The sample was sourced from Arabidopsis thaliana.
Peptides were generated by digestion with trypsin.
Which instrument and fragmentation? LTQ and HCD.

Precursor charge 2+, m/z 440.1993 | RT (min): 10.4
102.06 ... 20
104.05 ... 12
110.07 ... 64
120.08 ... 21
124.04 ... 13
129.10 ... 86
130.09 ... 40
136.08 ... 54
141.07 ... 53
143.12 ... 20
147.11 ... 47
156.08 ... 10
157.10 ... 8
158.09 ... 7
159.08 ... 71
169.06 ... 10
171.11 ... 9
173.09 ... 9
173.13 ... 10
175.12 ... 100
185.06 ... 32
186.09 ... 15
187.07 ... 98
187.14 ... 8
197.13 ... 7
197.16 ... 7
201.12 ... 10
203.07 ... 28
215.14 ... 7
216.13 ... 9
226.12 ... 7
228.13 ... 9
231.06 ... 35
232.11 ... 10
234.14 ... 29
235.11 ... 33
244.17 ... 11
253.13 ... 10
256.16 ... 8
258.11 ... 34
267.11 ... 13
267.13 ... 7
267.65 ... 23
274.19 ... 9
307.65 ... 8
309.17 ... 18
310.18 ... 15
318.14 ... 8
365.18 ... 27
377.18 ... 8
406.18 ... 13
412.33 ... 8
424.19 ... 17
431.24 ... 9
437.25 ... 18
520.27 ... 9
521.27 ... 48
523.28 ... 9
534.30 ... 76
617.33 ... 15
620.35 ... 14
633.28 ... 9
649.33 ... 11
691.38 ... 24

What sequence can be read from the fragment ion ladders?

The precursor appears at m/z 440.1993 with charge 2+; its neutral mass is 878.384 Da.

Reading from the C-terminal end, the y series starts at water plus a proton (19.018):
y1 175.12: +156.10 = R
y2 274.19: +99.07 = V
y3 437.25: +163.06 = Y
y4 534.30: +97.05 = P
y5 649.33: +115.03 = D
How far from the last y ion to MH+? 230.06 = maybe D + D

These steps get as far as [230.06 Da]DPYVR, leaving the gaps open.

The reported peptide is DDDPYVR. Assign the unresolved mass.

The gap of 230.06 is DD, calculated 230.054.
The peptide's calculated mass is 878.377 Da.

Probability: 0.90
Assignments: {"imm(Y)": 136.08, "y1-NH3": 158.09, "y1": 175.12, "a2": 203.07, "b2": 231.06, "y4²⁺": 267.65, "y2": 274.19, "y3": 437.25, "y4": 534.30, "y5": 649.33}
Looks chimeric with: GEAVGVMSK (2+, m/z 439.23): y1 147.11, b2 187.07, y2 234.14, b3 258.11, y3 365.18, y5 521.27, y6 620.35, y7 691.38